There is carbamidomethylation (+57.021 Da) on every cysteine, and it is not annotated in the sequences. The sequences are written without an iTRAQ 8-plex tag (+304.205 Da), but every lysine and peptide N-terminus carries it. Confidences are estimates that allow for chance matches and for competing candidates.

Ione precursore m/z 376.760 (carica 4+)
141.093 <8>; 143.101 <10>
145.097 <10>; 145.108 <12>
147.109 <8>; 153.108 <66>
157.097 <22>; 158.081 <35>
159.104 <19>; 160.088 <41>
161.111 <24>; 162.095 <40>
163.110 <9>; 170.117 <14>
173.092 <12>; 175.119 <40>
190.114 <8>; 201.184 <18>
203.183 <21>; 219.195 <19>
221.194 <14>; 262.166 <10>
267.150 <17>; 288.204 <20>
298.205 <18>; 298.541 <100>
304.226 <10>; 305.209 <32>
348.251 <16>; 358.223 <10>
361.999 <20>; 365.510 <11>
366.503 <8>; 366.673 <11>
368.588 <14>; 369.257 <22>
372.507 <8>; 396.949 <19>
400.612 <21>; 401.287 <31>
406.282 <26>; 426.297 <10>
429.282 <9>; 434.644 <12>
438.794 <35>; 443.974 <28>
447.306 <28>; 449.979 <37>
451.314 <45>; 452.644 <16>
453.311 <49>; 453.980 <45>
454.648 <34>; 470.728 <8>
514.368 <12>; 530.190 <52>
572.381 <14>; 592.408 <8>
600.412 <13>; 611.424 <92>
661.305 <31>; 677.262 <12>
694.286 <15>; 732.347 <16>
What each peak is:
y1+: 175.119
y2+: 288.204
b2+++: 298.541
tag ion: 305.209
b4+++: 368.588
b1++: 369.257
p-NH3++++: 372.507
y3+: 401.287
b5+++: 406.282
b2-NH3++: 438.794
b6+++: 443.974
b2++: 447.306
y4+: 514.368
b5-NH3++: 600.412
y5+: 611.424
Best match: KRPLILR
Probability: 95%
Modifications: only the fixed ones | Formula: C55[13C]14H126N20[15N]2O14 | Theoretical neutral mass: 1503.0234 Da | Cleavages seen: 6 of 6 | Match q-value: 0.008 | Source protein: 60S ribosomal protein L3 (PHATR_13361, B5Y405) | Location: 333-339 | Taxon: Phaeodactylum tricornutum

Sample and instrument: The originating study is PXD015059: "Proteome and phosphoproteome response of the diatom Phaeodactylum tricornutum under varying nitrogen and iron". Taxon: Phaeodactylum tricornutum. Conditions of this sample: material: cells. The proteins were cleaved with trypsin. The measurements were made on LTQ Orbitrap Velos.